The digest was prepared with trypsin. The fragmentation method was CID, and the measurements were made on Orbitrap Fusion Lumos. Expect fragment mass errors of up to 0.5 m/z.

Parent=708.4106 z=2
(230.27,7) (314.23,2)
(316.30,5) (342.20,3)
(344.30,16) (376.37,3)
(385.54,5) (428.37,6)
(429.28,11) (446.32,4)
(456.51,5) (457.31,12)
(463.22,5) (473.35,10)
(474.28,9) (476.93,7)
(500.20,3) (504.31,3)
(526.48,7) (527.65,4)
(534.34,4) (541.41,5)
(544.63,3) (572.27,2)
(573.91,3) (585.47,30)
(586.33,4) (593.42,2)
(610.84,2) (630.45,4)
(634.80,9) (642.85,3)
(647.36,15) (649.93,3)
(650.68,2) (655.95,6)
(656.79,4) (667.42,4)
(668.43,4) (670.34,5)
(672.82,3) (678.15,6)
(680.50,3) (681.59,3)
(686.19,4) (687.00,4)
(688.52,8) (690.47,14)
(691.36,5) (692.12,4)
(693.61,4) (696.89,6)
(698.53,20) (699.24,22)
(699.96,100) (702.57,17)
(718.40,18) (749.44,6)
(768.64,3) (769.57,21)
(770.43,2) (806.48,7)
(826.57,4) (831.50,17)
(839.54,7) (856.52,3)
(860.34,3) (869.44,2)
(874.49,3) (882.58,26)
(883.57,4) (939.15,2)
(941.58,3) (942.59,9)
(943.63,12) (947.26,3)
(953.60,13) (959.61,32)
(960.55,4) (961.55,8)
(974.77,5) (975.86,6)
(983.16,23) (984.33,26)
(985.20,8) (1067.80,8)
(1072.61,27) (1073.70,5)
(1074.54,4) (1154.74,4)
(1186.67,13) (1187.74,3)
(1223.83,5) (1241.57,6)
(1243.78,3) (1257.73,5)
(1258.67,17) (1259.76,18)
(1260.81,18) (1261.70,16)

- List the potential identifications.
  1) [TMT6plex]-NLQLALANSSR (confidence 0.99)

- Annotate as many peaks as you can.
  463.22 [y4] | 534.34 [y5] | 647.36 [y6] | 718.40 [y7] | 831.50 [y8] | 959.61 [y9] | 1072.61 [y10] | 344.30 [b1] | 457.31 [b2] | 585.47 [b3] | 698.53 [b4] | 769.57 [b5] | 882.58 [b6] | 953.60 [b7] | 1067.80 [b8] | 1154.74 [b9] | 446.32 [y4-NH3] | 630.45 [y6-NH3] | 941.58 [y9-H2O] | 942.59 [y9-NH3] | 680.50 [b4-H2O] | 316.30 [a1] | 429.28 [a2] | 699.24 [prec-H2O 2+] | 586.33 [b3 iso1] | 770.43 [b5 iso1] | 883.57 [b6 iso1] | 960.55 [y9 iso1] | 1073.70 [y10 iso1]